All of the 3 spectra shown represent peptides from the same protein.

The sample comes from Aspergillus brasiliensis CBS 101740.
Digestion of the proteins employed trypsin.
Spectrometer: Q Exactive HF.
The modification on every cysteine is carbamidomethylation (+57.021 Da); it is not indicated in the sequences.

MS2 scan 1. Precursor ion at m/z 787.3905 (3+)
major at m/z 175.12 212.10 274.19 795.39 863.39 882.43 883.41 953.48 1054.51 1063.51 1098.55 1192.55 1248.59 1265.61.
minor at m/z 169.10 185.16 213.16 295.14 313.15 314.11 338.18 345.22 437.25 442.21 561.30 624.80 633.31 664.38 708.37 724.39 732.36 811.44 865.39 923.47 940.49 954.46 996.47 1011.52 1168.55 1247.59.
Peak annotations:
y1 +R	175.12
y3 +GL	345.22
y5 +SE	561.30
y6 +F	708.37
y7 +S	795.39
y8 +S	882.43
y9 +A	953.48
y10 +T	1054.51
y11 +N	1168.55
y12 +P	1265.61
y12(2+)	633.31
b7	883.41
b8 +I	996.47
y12-H2O	1247.59
y12-NH3	1248.59
y12-NH3(2+)	624.80
b7-H2O	865.39
internal IV-CO	185.16
internal PN	212.10
internal IV	213.16
internal PNT-H2O	295.14
internal PNT	313.15
Top candidate: LAFQEFM(ox)IVPNTASSFSEGLR
Confidence: high, 99%

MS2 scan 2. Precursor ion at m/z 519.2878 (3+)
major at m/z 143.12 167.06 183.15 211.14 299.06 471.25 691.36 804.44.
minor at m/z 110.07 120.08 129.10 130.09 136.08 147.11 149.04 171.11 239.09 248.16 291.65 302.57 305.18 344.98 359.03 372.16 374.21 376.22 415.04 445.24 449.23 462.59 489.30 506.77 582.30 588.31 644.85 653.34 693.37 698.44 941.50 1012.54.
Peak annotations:
y1 +K	147.11
y2 +T	248.16
y3 +G	305.18
y4 +A	376.22
y5 +L	489.30
y7 +SD	691.36
y8 +I	804.44
y9 +H	941.50
y9(2+)	471.25
y10 +A	1012.54
y10(2+)	506.77
y11(2+) +Y	588.31
y12(2+) +L	644.85
y13(2+) +P	693.37
y13(3+)	462.59
b2 +GI	171.11
y1-H2O	129.10
y1-NH3	130.09
a2	143.12
internal IP-CO	183.15
internal IP	211.14
internal YAH	372.16
internal PLY	374.21
internal PLYA	445.24
internal PLYAH	582.30
imm. H	110.07
imm. Y	136.08
Top candidate: GIPLYAHISDLAGTK
Confidence: high, 99%

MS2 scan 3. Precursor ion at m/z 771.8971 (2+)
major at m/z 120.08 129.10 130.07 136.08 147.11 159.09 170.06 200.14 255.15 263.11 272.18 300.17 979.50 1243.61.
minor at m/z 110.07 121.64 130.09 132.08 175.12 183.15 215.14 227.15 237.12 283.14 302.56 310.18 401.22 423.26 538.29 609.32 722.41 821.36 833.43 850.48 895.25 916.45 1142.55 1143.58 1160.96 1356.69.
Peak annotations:
y1 +K	147.11
y2 +Y	310.18
y3 +L	423.26
y4 +D	538.29
y5 +A	609.32
y6 +L	722.41
y7 +Q	850.48
y8 +E	979.50
y10 +TY	1243.61
y11 +L	1356.69
b2 +WL	300.17
b3 +T	401.22
y1-H2O	129.10
y1-NH3	130.09
y7-NH3	833.43
b7-H2O	916.45
a2	272.18
internal LT	215.14
imm. Y	136.08
imm. W	159.09
Top candidate: WLTYEQLADLYK
Confidence: high, 99%

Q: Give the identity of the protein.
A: Enolase (ASPBRDRAFT_129036, A0A1L9UGE4).

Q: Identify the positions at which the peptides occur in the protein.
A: GIPLYAHISDLAGTK (127-141), LAFQEFMIVPNTASSFSEGLR (164-184), WLTYEQLADLYK (274-285).

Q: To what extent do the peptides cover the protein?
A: 11%, that is 48 of 438 residues.